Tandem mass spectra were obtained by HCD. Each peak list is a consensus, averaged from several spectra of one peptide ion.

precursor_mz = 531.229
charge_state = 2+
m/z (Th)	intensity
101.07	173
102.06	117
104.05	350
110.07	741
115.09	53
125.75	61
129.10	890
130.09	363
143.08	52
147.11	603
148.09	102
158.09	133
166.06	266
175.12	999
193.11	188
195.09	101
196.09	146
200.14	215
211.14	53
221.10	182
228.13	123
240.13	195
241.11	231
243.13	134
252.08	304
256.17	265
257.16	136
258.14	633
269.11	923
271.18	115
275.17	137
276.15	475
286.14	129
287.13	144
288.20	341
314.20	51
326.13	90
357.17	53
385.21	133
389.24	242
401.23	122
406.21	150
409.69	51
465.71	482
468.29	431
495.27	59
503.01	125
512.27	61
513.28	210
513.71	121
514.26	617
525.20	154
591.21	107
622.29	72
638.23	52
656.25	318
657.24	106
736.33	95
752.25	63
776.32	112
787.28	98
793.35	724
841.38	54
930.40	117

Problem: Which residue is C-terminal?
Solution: Lysine (K).

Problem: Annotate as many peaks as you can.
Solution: 101.07 is imm Q | 102.06 is imm E | 104.05 is imm M | 110.07 is imm H | 129.10 is y1-H2O | 130.09 is y1-NH3 | 147.11 is y1 | 195.09 is int(HG) | 241.11 is a2 | 257.16 is y2-H2O | 258.14 is y2-NH3 | 269.11 is b2 | 275.17 is y2 | 326.13 is b3 | 406.21 is y3 | 465.71 is y8²⁺ | 622.29 is y5 | 638.23 is b6-H2O | 656.25 is b6 | 736.33 is y6 | 776.32 is y7-NH3 | 787.28 is b7 | 793.35 is y7 | 930.40 is y8

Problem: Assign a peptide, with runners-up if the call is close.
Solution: MHGNSEMQK [99%]

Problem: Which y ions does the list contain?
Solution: y1, y2, y3, y5, y6, y7 and y8.

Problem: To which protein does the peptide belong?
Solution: tRNA-dihydrouridine(20/20a) synthase (dusA, P32695), residues 1 to 9.